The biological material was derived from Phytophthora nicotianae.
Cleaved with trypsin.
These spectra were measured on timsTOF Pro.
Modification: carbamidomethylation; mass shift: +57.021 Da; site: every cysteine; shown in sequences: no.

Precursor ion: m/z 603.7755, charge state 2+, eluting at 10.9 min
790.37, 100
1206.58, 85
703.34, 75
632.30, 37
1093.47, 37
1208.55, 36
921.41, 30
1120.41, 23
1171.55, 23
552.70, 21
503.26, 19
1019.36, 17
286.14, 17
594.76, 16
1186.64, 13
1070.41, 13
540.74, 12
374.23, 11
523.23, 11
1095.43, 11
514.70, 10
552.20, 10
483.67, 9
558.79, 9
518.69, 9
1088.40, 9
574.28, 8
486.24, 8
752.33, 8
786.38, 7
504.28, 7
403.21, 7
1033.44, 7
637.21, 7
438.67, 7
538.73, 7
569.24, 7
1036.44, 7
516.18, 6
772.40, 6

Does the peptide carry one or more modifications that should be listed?
Nope.

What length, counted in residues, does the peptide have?
The peptide has 11 residues.

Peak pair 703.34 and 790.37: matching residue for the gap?
A difference of 87.03 is observed; it matches serine (S), residue mass 87.03.

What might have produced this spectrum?
LGDMSAEEAQR (confidence 99%)

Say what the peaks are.
b3 at 286.14 | y4-NH3 at 486.24 | y4 at 503.26 | prec-H2O++ at 594.76 | y5 at 632.30 | y6 at 703.34 | y7 at 790.37 | y8 at 921.41 | y9 at 1036.44 | y10 at 1093.47

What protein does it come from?
FYVE-type domain-containing protein (L917_14262, W2KPL2), residues 111 to 121 (other genes whose proteins hold it: 2).

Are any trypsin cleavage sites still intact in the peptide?
There are none.

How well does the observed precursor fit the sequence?
With a calculated m/z of 603.7746, the error comes to +1.5 ppm.